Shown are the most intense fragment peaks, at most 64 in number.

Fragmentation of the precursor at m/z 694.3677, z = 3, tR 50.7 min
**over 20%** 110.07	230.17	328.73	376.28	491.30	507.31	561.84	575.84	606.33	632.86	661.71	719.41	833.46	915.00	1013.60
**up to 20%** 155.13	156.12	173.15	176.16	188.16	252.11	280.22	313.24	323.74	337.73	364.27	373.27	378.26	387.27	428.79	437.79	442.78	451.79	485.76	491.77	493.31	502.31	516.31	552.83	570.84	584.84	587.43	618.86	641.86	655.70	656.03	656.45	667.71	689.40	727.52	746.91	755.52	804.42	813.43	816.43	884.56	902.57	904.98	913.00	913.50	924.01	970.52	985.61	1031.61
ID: (+229.16)-K(+229.16)S(+79.97)VEEHNIDDK(+229.16) - 0.99
Molecular formula: C78[13C]12H149N19[15N]3O31P; Theoretical neutral mass: 2080.0810 Da; Precursor mass error: +0.1 ppm; From protein: RNA-binding protein musashi, putative (PF3D7_0916700, Q8I2Y5); Neutral mass: 2080.081 Da
Interpreted peaks:
mz,ion
110.07,imm H
230.17,intact tag
252.11,int HN
328.73,b2-H3PO4^2
376.28,y1
378.26,b3-H3PO4^2
442.78,b4-H3PO4^2
485.76,y6^2
491.30,y2
491.77,b4^2
507.31,b5-H3PO4^2
575.84,b6-H3PO4^2
587.43,b1
606.33,y3
632.86,b7-H3PO4^2
656.45,b2-H3PO4
661.71,parent-H3PO4^3
689.40,b8-H3PO4^2
719.41,y4
746.91,b9-H3PO4^2
755.52,b3-H3PO4
804.42,b10-H3PO4^2
816.43,y5-NH3
833.46,y5
884.56,b4-H3PO4
970.52,y6
1013.60,b5-H3PO4

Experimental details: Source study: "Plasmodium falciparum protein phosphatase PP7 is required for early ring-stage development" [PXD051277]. The sample was sourced from Plasmodium falciparum 3D7. Recorded for this sample: strain: 3D7 DiCre PP7-HA:loxP; material: schizonts (saponin-lysed parasite pellet); medium: RPMI 1640 with Albumax II in human erythrocytes; extract: SMOAC phosphopeptide enrichment, basic reversed-phase fractionation; tmt channels: vehicle (DMSO) vs rapamycin-induced PP7 disruption, 5 each; fraction: fraction 4. The enzyme used for digestion was trypsin. MS/MS on Orbitrap Eclipse, fragmentation by HCD.